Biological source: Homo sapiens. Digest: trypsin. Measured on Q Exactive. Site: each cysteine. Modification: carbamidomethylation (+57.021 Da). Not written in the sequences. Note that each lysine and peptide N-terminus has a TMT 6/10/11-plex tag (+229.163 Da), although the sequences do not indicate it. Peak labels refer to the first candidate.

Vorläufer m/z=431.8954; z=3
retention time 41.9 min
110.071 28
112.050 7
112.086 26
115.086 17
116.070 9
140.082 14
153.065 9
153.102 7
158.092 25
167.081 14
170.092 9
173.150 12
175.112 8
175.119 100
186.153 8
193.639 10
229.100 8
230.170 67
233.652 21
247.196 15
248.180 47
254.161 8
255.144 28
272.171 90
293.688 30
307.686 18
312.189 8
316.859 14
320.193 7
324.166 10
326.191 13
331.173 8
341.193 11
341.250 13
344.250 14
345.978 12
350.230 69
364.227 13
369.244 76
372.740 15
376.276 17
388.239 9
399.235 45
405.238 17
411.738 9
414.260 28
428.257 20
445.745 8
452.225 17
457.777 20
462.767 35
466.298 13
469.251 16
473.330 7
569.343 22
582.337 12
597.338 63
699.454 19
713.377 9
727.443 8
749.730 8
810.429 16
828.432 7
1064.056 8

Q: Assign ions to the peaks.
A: y1 = 175.119, y2 = 272.171, b1(2+) = 193.639, b3(2+) = 307.686, b4 = 727.443, b4(2+) = 364.227, b5(2+) = 428.257, y1-NH3 = 158.092, y2-H2O = 254.161, y2-NH3 = 255.144, y3-H3PO4 = 341.193, y4-H3PO4 = 469.251, y5-H3PO4 = 582.337, y6-H3PO4 = 713.377, y7-H3PO4 = 810.429, b2-NH3 = 466.298, b2-NH3(2+) = 233.652, b3-NH3 = 597.338, b6-H3PO4(2+) = 462.767, a4 = 699.454, p-H3PO4(3+) = 399.235, PM internal = 229.100, Imm-R-NH3 = 112.086, cleaved tag = 230.170

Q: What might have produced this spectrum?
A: RPMLQS(+79.97)PR
Probability: 99%
Other candidates: -

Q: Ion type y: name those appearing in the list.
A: y1 and y2.

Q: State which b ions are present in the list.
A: b1, b3, b4 and b5.